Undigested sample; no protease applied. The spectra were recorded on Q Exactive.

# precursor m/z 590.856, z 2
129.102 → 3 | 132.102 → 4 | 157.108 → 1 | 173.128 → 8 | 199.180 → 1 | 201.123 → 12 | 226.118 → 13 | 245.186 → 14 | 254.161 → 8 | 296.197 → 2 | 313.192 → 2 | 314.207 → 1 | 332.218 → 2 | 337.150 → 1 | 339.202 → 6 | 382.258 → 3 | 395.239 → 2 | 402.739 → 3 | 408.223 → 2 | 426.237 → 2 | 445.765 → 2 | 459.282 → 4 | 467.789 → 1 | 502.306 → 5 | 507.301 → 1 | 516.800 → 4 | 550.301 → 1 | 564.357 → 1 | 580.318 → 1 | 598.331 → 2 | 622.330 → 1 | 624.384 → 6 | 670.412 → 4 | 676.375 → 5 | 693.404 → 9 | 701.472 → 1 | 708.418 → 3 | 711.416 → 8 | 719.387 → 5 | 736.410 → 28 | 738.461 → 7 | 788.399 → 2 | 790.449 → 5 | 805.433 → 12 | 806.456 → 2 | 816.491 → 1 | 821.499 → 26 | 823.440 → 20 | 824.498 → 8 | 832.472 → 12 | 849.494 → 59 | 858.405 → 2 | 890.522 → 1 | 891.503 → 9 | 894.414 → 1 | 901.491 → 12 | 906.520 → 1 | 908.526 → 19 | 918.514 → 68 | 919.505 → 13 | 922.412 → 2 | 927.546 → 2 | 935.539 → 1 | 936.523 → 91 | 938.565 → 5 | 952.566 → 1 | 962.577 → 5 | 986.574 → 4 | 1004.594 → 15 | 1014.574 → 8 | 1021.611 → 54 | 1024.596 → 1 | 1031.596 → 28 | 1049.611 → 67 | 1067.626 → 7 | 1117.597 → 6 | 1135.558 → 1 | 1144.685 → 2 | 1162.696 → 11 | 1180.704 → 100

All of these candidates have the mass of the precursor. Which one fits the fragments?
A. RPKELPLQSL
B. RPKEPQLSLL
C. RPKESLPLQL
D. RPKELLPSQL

Selected: B, RPKEPQLSLL. Ion types: b and y; matched: 9 for A, 12 for B, 9 for C and 8 for D.

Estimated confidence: high
Assigned peaks:
- y1, 132.102
- y2, 245.186
- y3, 332.218
- y6, 670.412
- y8, 927.546
- y9, 1024.596
- b2, 254.161
- b3, 382.258
- b6, 736.410
- b7, 849.494
- b8, 936.523
- b9, 1049.611
- y3-H2O, 314.207
- b6-NH3, 719.387
- b7-NH3, 832.472
- b8-H2O, 918.514
- b8-NH3, 919.505
- b9-H2O, 1031.596
- b9-NH3++, 516.800
- a6, 708.418
- a7, 821.499
- a8, 908.526
- a9, 1021.611
- precursor, 1180.704
- internal-LS-CO, 173.128
- internal-LS, 201.123
- internal-PQ, 226.118
- internal-PQL, 339.202
- internal-PQLS, 426.237